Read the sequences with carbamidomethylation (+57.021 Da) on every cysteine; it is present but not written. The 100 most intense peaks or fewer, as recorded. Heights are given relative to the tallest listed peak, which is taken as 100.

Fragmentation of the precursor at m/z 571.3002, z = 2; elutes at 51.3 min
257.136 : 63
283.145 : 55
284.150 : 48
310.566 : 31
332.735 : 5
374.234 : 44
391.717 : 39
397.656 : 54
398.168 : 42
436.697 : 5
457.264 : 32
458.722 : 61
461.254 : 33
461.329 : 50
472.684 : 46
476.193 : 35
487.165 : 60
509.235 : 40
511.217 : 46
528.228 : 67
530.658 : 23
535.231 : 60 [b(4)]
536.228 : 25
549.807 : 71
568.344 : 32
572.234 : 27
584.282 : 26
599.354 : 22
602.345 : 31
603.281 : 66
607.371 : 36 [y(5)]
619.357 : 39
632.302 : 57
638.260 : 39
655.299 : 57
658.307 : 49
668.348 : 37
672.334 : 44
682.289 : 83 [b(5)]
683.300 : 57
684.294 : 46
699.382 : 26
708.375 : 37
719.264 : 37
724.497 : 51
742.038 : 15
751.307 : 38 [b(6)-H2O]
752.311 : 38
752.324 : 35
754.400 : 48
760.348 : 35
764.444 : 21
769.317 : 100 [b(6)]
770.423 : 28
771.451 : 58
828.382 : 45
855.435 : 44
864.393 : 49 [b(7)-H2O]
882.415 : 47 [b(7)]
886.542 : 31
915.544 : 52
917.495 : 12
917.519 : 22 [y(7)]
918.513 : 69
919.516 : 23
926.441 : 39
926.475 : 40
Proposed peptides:
- SHFYFSIIK | 95%
Theoretical neutral mass: 1140.5968 Da
Intensity explained: 15%
Cleavages seen: 5 of 8
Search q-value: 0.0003
Specificity: one end was not made by the enzyme

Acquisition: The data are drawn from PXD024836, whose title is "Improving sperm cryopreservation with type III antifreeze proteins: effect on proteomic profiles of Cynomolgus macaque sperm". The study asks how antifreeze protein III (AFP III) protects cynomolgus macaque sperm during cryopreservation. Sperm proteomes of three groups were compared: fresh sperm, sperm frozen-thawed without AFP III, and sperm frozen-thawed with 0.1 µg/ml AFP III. Sample conditions: organism: Macaca fascicularis; material: sperm. The digestion used trypsin. Data acquired on timsTOF Pro.